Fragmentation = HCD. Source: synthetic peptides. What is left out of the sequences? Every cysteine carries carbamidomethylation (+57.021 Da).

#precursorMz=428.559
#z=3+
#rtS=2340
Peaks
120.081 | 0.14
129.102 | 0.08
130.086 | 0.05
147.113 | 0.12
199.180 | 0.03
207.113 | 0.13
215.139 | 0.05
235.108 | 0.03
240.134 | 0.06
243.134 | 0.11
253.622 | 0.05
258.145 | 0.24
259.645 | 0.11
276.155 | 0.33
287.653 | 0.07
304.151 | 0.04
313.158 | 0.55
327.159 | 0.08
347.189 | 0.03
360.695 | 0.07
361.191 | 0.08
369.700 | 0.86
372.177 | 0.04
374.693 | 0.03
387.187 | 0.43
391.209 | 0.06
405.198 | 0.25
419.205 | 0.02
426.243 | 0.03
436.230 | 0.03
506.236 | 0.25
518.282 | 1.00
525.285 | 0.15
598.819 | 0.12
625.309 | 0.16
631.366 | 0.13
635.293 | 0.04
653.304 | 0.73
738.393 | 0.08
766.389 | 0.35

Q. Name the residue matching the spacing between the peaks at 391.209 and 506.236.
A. For a gap of 115.027, the match is aspartate (D), with residue mass 115.027.

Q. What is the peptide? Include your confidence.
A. SFRDFLLEEK
Match probability: 99%

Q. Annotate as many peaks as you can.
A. 120.081 = Imm-F | 129.102 = y1-H2O | 130.086 = y1-NH3 | 147.113 = y1 | 207.113 = a2 | 215.139 = internal LE-CO | 235.108 = b2 | 243.134 = internal LE | 253.622 = b4++ | 258.145 = y2-H2O | 259.645 = y4++ | 276.155 = y2 | 327.159 = b5++ | 372.177 = internal LEE | 374.693 = b6-H2O++ | 387.187 = y3-H2O | 391.209 = b3 | 405.198 = y3 | 419.205 = internal FRD | 506.236 = b4 | 518.282 = y4 | 525.285 = y8++ | 598.819 = y9++ | 625.309 = a5 | 631.366 = y5 | 635.293 = b5-H2O | 653.304 = b5 | 738.393 = a6 | 766.389 = b6

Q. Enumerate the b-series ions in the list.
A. b2, b3, b4, b5 and b6.

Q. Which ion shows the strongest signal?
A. m/z 518.282: y4, the last 4 residues (LEEK), charge 1+.